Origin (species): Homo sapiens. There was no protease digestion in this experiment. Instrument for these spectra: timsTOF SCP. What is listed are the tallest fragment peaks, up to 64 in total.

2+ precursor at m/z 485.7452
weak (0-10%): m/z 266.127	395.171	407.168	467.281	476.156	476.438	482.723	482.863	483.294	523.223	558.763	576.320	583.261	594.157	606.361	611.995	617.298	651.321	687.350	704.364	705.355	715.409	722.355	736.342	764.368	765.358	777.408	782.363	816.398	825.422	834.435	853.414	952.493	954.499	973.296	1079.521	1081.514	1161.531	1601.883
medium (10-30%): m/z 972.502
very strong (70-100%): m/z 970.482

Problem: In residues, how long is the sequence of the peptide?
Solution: Residues: 9.

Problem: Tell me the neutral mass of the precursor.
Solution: 969.476 Da, i.e. (m/z − 1.00728) × 2.

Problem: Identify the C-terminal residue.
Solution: It is valine (V).

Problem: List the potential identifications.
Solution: {"HQEGAKMAV": 0.99}

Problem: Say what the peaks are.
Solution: 970.482 [precursor], 853.414 [b(8)], 651.321 [b(6)], 782.363 [b(7)], 705.355 [y(7)], 523.223 [b(5)], 764.368 [b(7)-18], 765.358 [b(7)-17], 266.127 [b(2)], 816.398 [y(8)-17], 687.350 [y(7)-18], 576.320 [y(6)], 395.171 [b(3)]